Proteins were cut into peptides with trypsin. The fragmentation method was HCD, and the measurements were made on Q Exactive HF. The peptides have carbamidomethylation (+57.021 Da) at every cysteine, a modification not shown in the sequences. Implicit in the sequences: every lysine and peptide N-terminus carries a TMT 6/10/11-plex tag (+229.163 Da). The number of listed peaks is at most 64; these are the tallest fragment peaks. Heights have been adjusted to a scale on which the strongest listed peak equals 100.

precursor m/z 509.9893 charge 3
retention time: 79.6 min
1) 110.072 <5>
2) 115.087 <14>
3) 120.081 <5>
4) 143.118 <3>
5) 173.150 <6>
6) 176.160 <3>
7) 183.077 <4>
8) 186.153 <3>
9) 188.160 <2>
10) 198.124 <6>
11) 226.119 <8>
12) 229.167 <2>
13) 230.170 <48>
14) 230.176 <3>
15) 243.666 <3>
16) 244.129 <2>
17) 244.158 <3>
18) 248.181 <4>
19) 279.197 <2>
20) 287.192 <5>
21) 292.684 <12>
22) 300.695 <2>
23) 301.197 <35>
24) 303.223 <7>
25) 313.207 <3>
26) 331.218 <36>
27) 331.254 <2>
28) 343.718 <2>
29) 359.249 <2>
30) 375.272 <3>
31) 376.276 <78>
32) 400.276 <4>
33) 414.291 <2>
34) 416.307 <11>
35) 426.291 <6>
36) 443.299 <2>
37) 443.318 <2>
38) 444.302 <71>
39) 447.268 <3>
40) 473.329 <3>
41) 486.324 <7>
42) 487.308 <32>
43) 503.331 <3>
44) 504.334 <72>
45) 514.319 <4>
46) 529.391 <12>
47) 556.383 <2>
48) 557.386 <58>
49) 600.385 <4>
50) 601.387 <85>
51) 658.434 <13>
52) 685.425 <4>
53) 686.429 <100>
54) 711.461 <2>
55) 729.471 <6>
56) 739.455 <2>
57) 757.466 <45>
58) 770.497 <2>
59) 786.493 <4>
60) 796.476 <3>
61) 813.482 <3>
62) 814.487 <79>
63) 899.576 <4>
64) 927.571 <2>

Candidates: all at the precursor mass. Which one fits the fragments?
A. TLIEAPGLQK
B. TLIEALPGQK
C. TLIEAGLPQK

Option C.

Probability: 99%
Assignments:
- 198.124: int. PQ-CO
- 226.119: int. PQ
- 230.170: cleaved tag
- 244.158: y2-NH3 2+
- 292.684: y3-NH3 2+
- 301.197: y3 2+
- 303.223: a1
- 331.218: b1
- 359.249: y1-NH3
- 376.276: y1
- 416.307: a2
- 426.291: b2-H2O
- 444.302: b2
- 486.324: y2-H2O
- 487.308: y2-NH3
- 504.334: y2
- 529.391: a3
- 557.386: b3
- 601.387: y3
- 658.434: a4
- 686.429: b4
- 729.471: a5
- 739.455: b5-H2O
- 757.466: b5
- 786.493: a6
- 796.476: b6-H2O
- 814.487: b6
- 899.576: a7
- 927.571: b7